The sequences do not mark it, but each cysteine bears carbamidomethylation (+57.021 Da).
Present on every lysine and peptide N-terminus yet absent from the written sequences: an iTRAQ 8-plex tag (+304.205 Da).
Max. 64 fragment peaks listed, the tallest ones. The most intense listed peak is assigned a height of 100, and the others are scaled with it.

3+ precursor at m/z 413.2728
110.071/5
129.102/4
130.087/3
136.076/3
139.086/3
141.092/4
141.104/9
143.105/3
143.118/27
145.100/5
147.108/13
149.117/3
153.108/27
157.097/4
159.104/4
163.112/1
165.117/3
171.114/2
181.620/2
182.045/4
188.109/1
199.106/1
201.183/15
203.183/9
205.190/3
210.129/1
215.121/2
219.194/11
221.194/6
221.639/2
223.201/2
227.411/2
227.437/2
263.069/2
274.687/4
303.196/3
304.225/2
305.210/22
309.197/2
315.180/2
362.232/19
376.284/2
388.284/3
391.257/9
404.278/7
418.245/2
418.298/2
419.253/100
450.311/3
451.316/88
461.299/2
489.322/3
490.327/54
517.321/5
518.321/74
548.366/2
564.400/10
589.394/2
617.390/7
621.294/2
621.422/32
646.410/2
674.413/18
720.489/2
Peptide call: GGVVGIK 99%
Modified residues: only the fixed ones
Share of listed intensity explained: 71%
From protein: Fructose-bisphosphate aldolase (ALDOA, A0A8C2S6R2)
Protein positions: 183-189
Observed mass: 1236.797 Da
Explained peaks:
129.102,int(GV-CO)
143.118,int(GI-CO)
157.097,int(GV)
171.114,int(GI)
305.210,intact tag
362.232,b(1)
391.257,a(2)
419.253,b(2)
451.316,y(1)
490.327,a(3)
518.321,b(3)
564.400,y(2)
589.394,a(4)
617.390,b(4)
621.422,y(3)
674.413,b(5)
720.489,y(4)

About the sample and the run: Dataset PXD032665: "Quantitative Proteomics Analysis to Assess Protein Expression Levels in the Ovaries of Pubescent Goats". The sample comes from Capra hircus. The digest was prepared with trypsin. Spectrometer: Q Exactive HF.